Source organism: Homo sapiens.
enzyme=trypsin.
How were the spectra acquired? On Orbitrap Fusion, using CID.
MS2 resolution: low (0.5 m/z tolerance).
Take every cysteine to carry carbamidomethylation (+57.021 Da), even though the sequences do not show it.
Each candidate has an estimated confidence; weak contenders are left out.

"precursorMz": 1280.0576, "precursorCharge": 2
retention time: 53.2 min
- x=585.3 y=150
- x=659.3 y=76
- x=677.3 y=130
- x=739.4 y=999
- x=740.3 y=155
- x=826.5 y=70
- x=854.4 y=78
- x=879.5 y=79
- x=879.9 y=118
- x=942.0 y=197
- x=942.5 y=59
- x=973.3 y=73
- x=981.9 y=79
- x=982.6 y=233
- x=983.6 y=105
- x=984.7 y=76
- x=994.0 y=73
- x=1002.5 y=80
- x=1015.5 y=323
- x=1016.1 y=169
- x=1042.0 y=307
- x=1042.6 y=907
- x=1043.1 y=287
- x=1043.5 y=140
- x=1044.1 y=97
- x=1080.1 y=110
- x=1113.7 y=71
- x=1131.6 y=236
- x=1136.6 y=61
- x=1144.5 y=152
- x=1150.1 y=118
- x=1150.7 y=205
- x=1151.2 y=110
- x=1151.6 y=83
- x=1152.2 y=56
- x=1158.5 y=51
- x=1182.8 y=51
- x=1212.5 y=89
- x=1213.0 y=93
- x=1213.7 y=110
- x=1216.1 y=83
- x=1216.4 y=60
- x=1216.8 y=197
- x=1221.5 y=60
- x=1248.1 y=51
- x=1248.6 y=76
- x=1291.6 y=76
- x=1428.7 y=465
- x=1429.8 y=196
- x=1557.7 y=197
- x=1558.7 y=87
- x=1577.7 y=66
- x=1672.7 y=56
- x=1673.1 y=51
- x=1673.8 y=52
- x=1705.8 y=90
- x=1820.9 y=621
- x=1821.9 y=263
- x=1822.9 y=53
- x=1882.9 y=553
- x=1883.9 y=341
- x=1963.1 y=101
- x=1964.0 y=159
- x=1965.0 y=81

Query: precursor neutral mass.
The value is 2558.101 Da, the product of (m/z − 1.00728) and 2.

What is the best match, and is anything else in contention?
SAELEFPLDEPDSM[+15.9949]GADPGPPDEK, 0.99

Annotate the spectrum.
  585.3 y5
  739.4 y7
  854.4 y8
  982.6 y10
  1216.8 y12
  1428.7 y14
  1557.7 y15
  1672.7 y16
  1882.9 y18
  942.0 y18 2+
  1015.5 y19 2+
  1080.1 y20 2+
  1136.6 y21 2+
  677.3 b6
  1002.5 b9
  1131.6 b10
  1577.7 b14
  1705.8 b16
  1820.9 b17
  659.3 b6-H2O
  1113.7 b10-H2O
  740.3 y7 iso1
  983.6 y10 iso1
  1429.8 y14 iso1
  1558.7 y15 iso1
  1821.9 b17 iso1
  1883.9 y18 iso1

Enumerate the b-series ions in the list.
b6, b9, b10, b14, b16 and b17.

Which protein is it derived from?
Microprocessor complex subunit DGCR8 (DGCR8, Q8WYQ5), residues 385 to 408.